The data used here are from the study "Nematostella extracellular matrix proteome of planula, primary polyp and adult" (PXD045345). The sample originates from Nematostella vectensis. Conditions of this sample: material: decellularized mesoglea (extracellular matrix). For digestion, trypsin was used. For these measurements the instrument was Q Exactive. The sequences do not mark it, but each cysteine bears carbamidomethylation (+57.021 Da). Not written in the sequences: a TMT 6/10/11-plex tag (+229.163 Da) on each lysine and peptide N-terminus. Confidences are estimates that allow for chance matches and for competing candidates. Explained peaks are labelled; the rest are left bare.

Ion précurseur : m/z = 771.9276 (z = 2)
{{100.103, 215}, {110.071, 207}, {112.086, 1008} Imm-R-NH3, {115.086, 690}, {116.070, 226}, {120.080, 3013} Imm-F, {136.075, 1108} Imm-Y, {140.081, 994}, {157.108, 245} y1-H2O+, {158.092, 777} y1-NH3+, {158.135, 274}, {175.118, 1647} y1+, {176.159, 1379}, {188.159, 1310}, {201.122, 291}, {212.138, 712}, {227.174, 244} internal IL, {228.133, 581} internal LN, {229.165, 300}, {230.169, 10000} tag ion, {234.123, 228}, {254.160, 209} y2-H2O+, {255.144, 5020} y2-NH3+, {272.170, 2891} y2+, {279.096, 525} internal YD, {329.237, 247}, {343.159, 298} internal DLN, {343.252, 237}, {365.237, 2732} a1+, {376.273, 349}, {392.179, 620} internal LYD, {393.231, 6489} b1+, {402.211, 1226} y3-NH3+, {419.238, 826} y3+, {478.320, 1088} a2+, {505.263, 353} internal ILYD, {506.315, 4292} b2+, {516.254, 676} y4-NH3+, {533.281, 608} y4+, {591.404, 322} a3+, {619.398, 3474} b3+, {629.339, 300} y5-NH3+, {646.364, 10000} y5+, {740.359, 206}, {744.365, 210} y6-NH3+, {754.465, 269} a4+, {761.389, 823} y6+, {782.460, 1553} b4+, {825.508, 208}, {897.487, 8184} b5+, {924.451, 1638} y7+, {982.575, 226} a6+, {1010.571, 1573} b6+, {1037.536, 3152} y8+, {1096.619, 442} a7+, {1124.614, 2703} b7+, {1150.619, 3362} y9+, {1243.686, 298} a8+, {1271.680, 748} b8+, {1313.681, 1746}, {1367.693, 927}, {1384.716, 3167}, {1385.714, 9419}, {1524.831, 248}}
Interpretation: YILYDLNFPR
ID confidence: 99%
Intensity explained: 78% | Backbone bonds with an ion: 9 of 9 | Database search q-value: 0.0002 | Order taken from the database: none